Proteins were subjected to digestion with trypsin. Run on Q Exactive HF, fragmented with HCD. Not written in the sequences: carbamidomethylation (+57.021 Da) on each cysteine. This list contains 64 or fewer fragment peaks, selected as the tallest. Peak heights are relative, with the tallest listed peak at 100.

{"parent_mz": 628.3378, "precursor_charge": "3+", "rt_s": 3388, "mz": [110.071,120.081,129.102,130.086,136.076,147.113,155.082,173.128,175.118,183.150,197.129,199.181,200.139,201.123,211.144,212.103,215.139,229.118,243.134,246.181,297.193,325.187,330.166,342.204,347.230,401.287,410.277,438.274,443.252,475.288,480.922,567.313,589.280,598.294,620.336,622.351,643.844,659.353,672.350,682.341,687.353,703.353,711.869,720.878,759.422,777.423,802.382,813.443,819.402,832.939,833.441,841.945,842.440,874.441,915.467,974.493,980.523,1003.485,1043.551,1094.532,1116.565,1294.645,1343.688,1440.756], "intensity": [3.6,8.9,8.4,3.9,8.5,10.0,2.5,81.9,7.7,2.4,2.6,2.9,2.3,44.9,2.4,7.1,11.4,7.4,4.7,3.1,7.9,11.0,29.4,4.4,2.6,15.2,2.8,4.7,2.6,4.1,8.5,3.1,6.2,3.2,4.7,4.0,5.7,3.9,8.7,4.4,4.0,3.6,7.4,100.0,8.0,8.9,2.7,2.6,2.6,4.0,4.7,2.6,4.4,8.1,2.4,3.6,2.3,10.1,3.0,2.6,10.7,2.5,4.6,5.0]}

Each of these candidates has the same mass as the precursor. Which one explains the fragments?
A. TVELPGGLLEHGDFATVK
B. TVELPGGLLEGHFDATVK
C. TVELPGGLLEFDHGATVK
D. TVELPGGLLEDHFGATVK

It is D, TVELPGGLLEDHFGATVK. Count of matched b and y ions: 17 for A, 17 for B, 18 for C and 20 for D.

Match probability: 99%
What each peak is: 110.071: immonium H, 120.081: immonium F, 129.102: y1-H2O, 130.086: y1-NH3, 147.113: y1, 155.082: internal PG, 173.128: a2, 183.150: internal LP-CO, 201.123: b2, 211.144: internal LP, 212.103: internal PGG, 215.139: internal EL-CO, 229.118: internal VE, 243.134: internal EL, 246.181: y2, 325.187: internal LPGG, 330.166: b3, 342.204: internal VEL, 347.230: y3, 438.274: internal PGGLL, 443.252: b4, 475.288: y5, 567.313: internal PGGLLE, 622.351: y6, 643.844: y12++, 672.350: y13++, 711.869: y14-H2O++, 720.878: y14++, 759.422: y7, 777.423: y15++, 819.402: b16++, 832.939: y16-H2O++, 833.441: y16-NH3++, 841.945: y16++, 842.440: y16++ isotope, 874.441: y8, 1003.485: y9, 1116.565: y10, 1343.688: y13, 1440.756: y14